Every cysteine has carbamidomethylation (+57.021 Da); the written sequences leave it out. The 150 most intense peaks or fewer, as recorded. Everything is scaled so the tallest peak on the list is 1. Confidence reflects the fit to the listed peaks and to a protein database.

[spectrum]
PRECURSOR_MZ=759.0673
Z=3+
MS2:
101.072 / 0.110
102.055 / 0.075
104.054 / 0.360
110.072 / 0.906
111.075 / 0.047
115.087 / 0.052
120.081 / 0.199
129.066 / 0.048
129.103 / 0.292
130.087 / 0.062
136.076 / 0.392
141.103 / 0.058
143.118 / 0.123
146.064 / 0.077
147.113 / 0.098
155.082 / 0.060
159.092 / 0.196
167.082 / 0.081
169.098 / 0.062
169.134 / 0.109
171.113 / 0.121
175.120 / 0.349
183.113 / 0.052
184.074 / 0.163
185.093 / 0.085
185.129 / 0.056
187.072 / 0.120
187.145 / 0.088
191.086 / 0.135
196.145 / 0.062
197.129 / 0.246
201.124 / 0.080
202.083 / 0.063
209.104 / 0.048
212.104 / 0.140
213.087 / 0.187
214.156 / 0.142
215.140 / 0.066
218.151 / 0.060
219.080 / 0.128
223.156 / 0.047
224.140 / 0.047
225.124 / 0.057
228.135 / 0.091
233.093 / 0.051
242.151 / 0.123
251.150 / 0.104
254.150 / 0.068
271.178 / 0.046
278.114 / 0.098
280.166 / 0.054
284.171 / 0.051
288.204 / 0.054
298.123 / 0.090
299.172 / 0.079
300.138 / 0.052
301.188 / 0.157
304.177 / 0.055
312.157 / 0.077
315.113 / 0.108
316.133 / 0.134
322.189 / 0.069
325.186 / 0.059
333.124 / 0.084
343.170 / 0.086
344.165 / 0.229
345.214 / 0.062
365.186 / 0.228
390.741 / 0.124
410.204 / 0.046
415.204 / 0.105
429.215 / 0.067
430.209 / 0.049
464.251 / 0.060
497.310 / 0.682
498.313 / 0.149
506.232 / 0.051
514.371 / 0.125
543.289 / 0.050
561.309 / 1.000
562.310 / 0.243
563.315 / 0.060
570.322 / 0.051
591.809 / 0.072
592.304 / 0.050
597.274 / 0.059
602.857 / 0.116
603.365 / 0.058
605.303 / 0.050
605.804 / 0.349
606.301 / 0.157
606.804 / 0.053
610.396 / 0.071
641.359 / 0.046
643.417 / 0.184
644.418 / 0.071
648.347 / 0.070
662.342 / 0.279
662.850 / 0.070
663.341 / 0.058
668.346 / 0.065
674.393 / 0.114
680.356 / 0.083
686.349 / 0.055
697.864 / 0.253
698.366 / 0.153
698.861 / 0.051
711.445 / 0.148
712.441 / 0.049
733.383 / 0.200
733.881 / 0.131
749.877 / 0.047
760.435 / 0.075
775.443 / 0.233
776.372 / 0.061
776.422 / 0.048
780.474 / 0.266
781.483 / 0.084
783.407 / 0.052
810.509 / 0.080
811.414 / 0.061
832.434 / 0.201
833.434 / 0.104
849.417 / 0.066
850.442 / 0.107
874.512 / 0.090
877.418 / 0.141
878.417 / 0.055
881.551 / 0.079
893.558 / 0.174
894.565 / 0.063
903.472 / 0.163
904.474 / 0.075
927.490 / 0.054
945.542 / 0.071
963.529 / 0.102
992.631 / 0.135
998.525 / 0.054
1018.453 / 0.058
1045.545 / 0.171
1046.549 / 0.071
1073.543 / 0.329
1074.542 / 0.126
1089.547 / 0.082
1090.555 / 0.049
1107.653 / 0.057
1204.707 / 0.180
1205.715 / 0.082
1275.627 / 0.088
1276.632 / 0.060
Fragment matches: 147.113 y1 +K; 218.151 y2 +A; 365.186 y3 +M(ox); 464.251 y4 +V; 561.309 y5 +P; 674.393 y6 +I; 775.443 y7 +T; 874.512 y8 +V; 945.542 y9 +A; 219.080 b2 +MS; 333.124 b3 +N; 129.103 y1-H2O; 130.087 y1-NH3; 201.124 y2-NH3; 301.188 y3-CH4SO; 497.310 y5-CH4SO; 610.396 y6-CH4SO; 711.445 y7-CH4SO; 810.509 y8-CH4SO; 881.551 y9-CH4SO; 963.529 y18-NH3^2; 315.113 b3-H2O; 191.086 a2; 242.151 internal AAV; 298.123 internal PSM-H2O; 316.133 internal PSM; 344.165 internal PVM(ox); 415.204 internal PVM(ox)A; 429.215 internal PSMI; 101.072 imm. Q; 102.055 imm. E; 104.054 imm. M; 498.313 y5-CH4SO 13C; 562.310 y5 13C; 563.315 y5 13C2
Candidate: MSNPSMIKEIQAAVTIPVM(ox)AK (confidence 99%)
Error: +0.7 ppm
Matched intensity: 32%
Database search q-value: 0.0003
From protein: Probable pyridoxal 5'-phosphate synthase subunit pdx-1 (pdx-1, Q9C1K6)
Observed mass: 2274.180 Da
Residues the ladder does not order: M1-S2, P4-A12

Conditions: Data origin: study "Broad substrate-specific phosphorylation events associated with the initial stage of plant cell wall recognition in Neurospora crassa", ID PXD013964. The sample material stems from Neurospora crassa. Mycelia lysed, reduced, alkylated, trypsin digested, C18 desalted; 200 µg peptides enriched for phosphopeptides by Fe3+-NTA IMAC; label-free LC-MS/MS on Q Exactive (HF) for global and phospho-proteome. Sample details: strain: FGSC 2489; genotype: wild type; medium: Vogel's salts, pre-grown on 2% sucrose; treatment: D-xylose; dose: 2 mM; time: 2 minute. The enzyme used for digestion was trypsin.